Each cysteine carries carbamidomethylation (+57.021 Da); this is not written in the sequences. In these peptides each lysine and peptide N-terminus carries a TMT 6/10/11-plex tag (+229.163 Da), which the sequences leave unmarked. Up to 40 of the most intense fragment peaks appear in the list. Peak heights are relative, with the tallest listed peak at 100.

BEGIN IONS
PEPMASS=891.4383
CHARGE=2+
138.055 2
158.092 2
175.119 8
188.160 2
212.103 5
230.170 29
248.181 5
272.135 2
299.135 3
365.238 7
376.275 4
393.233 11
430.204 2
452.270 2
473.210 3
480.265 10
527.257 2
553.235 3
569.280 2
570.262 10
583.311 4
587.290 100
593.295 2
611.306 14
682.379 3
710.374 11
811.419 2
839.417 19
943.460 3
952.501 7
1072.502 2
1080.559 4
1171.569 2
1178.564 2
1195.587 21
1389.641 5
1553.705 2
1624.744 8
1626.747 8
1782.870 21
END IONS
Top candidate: YSMVELQDPNSNR, probability 99%
Modified residues: only the fixed ones
Formula: C72[13C]4H121N20[15N]O26S
Matched intensity: 83%
Cleavages seen: 9 of 12
Protein's organism: Homo sapiens
Neutral mass: 1780.862 Da
Fragment ions:
y1: 175.119
y5: 587.290
y8: 943.460
y9: 1072.502
y10: 1171.569
y12: 1389.641
b1: 393.233
b2: 480.265
b3: 611.306
b4: 710.374
b5: 839.417
b6: 952.501
b7: 1080.559
b8: 1195.587
y1-NH3: 158.092
y2-NH3: 272.135
y4-NH3: 473.210
y5-H2O: 569.280
y5-NH3: 570.262
b3-H2O: 593.295
b8-NH3: 1178.564
a1: 365.238
a2: 452.270
a3: 583.311
a4: 682.379
a5: 811.419
int(PN): 212.103
int(PNS): 299.135
whole tag: 230.170

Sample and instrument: Sample: Homo sapiens. Recorded for this sample: material: esophageal biopsy; multiplexed: Barrett's esophagus, paired adjacent normal and non-Barrett's control biopsies. Digested with trypsin. MS/MS acquired on Q Exactive HF-X. The software merged each recognised isotope cluster into one peak at charge 1.